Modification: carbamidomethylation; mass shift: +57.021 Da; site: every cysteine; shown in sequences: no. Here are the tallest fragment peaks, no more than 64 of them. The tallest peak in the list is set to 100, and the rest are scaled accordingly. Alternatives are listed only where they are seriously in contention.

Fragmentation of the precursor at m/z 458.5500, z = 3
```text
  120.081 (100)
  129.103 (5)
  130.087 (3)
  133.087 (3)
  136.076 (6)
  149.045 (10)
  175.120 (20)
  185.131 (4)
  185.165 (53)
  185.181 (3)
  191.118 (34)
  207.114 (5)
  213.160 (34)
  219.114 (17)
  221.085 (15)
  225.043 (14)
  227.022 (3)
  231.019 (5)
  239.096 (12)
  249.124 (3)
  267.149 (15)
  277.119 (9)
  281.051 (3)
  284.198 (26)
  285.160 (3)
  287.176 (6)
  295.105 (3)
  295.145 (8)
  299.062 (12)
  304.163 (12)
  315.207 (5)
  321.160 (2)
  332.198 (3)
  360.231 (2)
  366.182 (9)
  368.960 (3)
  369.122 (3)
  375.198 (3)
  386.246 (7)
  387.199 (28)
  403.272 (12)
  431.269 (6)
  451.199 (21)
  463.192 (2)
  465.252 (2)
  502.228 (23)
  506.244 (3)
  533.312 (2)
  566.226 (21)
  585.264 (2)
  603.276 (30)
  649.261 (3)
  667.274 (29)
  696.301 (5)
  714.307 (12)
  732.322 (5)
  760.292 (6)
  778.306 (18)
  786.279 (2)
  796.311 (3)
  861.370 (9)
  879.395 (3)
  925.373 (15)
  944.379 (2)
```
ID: VLAFFETDM[Oxidation]ER - highly likely, 90%
Formula: C61H92N14O20S | Calculated mass: 1372.6333 Da | Precursor error: -3.7 ppm | Backbone bonds with an ion: 9 of 10 | Taxon: Homo sapiens | Residues the ladder does not order: V1-L2
Matched peaks: 120.081 = imm. F, 185.165 = a2, 191.118 = internal-AF-CO, 213.160 = b2, 603.276 = y5-CH4SO, 667.274 = y5, 387.199 = y3-CH4SO, 284.198 = b3, 502.228 = y4-CH4SO, 566.226 = y4, 451.199 = y3, 175.120 = y1, 778.306 = y6-H2O, 219.114 = internal-AF, 267.149 = internal-FF-CO, 925.373 = y7-H2O, 304.163 = y2, 403.272 = a4, 277.119 = internal-FE, 366.182 = internal-AFF, 295.145 = internal-FF, 431.269 = b4, 732.322 = y6-CH4SO, 185.131 = internal-LA, 649.261 = y5-H2O, 332.198 = internal-LAF, 249.124 = internal-FE-CO, 796.311 = y6, 463.192 = y7-H2O(2+)

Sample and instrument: The sample is from Homo sapiens. The proteins were cleaved with trypsin. Fragmented by HCD.